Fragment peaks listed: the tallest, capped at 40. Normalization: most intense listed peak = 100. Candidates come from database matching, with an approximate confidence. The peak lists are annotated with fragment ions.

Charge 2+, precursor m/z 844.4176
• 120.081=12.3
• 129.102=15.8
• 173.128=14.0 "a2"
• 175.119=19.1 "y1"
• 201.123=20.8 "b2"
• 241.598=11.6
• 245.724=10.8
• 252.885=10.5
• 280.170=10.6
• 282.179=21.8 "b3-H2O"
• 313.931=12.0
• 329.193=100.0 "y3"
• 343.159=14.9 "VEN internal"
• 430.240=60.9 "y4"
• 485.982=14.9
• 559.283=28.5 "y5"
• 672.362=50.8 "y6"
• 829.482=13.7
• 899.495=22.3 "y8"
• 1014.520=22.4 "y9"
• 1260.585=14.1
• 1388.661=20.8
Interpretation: LSVENMDNLLETPGR
Confidence: 99%
Mods: none
Calculated mass: 1686.8247 Da
Mass error: -2.4 ppm
Matched intensity: 72%
Cleavages seen: 8 of 14
From protein: Alpha-2-macroglobulin domain-containing protein (TRIADDRAFT_63880, B3RVT6)
Neutral mass: 1686.821 Da
Order not shown by the fragments: L1-S2, V3-M6, N8-L9, P13-G14

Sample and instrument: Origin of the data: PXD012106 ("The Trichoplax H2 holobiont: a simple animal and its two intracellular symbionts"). The biological material was derived from Trichoplax sp. H2. Sample conditions: material: whole animals. Cleaved with trypsin. Instrument: Q Exactive (fragmentation by HCD).